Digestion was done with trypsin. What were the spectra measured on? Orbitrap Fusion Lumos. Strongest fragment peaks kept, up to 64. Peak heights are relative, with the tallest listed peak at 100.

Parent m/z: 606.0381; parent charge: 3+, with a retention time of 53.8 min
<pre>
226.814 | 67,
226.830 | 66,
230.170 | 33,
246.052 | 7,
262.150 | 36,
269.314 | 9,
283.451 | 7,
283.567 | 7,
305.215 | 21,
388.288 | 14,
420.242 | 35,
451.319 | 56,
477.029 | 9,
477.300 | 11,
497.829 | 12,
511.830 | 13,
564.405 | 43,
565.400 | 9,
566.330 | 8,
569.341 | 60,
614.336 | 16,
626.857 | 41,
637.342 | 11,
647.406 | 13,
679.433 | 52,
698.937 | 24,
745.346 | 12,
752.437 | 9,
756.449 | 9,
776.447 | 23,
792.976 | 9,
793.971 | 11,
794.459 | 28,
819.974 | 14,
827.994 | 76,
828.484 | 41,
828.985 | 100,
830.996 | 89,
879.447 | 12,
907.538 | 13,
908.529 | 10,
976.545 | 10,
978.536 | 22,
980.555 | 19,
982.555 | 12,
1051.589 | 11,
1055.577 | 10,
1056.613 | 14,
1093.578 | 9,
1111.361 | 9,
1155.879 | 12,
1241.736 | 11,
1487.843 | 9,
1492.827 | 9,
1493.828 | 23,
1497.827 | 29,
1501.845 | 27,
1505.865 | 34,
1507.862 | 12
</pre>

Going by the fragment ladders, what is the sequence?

Neutral mass 1815.092 Da (precursor m/z 606.0381, 3+).

y ions in order from the C-terminus, measured from water plus a proton (19.018):
y1 451.319: +432.301 = K(+304.21)
y2 564.405: +113.086 = L/I
y3 679.433: +115.028 = D
y4 794.459: +115.026 = tentatively D
y5 907.538: +113.079 = L/I
Beyond the last y ion, up to the whole peptide (MH+): 908.56 = an unresolved gap

These singly charged ions give only part of the sequence: <gap 908.56>L<gap 115.026>DLK[+304.2071]. I and L are not distinguished.

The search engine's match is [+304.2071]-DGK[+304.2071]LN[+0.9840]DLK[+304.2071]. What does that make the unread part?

908.56 = [+304.2071]-DGK[+304.2071] (calculated 908.558)
115.026 = N[+0.9840] (calculated 115.027)
Whole peptide: calculated 1815.092 Da, measured 1815.092.

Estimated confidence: 0.99
What each peak is:
| m/z | ion |
|---|---|
| 569.341 | b5 2+ |
| 451.319 | y1 |
| 679.433 | y3 |
| 564.405 | y2 |
| 626.857 | b6 2+ |
| 420.242 | b1 |
| 794.459 | y4 |
| 698.937 | y7 2+ |
| 776.447 | y4-H2O |
| 305.215 | cleaved tag |
| 907.538 | y5 |
| 511.830 | b4 2+ |